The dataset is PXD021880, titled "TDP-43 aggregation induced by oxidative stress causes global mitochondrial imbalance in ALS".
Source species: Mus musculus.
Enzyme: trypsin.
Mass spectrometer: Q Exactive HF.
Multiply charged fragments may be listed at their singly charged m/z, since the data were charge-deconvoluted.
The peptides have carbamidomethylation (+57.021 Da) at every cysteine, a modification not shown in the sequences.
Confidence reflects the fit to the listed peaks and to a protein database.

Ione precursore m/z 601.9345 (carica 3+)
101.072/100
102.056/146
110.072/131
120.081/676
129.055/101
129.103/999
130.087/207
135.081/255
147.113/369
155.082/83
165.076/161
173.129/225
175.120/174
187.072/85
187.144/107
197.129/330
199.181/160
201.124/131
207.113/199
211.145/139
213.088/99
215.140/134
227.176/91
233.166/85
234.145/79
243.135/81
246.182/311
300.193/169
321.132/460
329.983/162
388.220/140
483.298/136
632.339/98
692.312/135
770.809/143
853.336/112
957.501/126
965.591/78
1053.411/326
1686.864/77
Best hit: QSGEAFVELESEDDVK + a sodium ion in place of a proton (+21.982 Da) (site open)
Confidence: about even, 40%
Neutral mass: 1802.782 Da
Annotated peaks: y1-H2O = 129.10; imm F = 120.08; y1 = 147.11; y2 = 246.18; y1-NH3 = 130.09; imm E = 102.06; y6 = 692.31; b8-NH3 = 853.34; a1 = 101.07